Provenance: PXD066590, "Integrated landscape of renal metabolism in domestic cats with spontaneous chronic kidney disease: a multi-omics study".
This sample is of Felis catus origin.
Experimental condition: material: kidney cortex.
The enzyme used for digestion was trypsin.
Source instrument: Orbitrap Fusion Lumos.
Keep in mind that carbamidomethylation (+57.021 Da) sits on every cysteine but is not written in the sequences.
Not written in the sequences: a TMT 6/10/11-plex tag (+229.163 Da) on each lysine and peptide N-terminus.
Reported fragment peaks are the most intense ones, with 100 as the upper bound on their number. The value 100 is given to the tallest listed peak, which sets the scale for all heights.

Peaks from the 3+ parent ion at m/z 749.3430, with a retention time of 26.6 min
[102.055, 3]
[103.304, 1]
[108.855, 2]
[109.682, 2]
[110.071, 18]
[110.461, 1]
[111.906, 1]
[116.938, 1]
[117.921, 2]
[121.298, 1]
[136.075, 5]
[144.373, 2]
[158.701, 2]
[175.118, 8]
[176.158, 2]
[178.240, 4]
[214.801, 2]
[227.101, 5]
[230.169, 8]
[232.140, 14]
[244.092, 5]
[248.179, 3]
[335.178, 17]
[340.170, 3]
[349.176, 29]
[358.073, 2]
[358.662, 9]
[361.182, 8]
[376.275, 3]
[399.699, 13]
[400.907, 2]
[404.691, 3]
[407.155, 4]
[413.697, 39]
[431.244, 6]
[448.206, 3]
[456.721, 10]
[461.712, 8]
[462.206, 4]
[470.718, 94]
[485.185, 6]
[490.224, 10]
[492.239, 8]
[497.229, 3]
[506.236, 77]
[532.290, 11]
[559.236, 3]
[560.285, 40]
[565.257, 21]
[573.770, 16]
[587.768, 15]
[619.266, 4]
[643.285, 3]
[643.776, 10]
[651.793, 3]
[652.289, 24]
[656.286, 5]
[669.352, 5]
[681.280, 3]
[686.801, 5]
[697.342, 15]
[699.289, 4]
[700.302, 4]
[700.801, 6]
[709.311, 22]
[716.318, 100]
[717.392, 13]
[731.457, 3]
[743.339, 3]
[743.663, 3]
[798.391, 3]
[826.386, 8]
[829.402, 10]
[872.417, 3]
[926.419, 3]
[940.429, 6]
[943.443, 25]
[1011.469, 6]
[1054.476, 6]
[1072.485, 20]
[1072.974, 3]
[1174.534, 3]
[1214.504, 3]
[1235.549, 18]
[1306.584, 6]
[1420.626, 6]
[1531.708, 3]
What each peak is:
175.118  y1+
232.140  y2+
361.182  y3+
490.224  y4+
619.266  y5+
716.318  y6+
358.662  y6++
829.402  y7+
943.443  y8+
1072.485  y9+
1235.549  y10+
1306.584  y11+
1420.626  y12+
431.244  b2+
560.285  b3+
697.342  b4+
349.176  b4++
826.386  b5+
413.697  b5++
940.429  b6+
470.718  b6++
1011.469  b7+
506.236  b7++
1174.534  b8+
587.768  b8++
652.289  b9++
709.311  b10++
699.289  y6-NH3+
926.419  y8-NH3+
1054.476  y9-H2O+
340.170  b4-H2O++
404.691  b5-H2O++
461.712  b6-H2O++
462.206  b6-NH3++
497.229  b7-H2O++
643.285  b9-H2O++
643.776  b9-NH3++
700.302  b10-H2O++
700.801  b10-NH3++
532.290  a3+
669.352  a4+
798.391  a5+
743.339  p-H2O+++
743.663  p-NH3+++
227.101  internal-PE
244.092  internal-NE
407.155  internal-YEN
485.185  internal-PEEE
102.055  imm. E
110.071  imm. H
136.075  imm. Y
230.169  cleaved tag
Interpretation: SNEHENAYENIPEEEGR
Conf.: 0.99
Also possible: none found
Mods: only the fixed ones; Chemical formula: C90[13C]4H141N26[15N]O37; Precursor mass error: -0.6 ppm; Bond coverage: 15 of 16; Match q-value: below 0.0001; Protein match: PDZK1-interacting protein 1 (PDZK1IP1, A0ABI7YMN2); Protein positions: 116-132; Species: Felis catus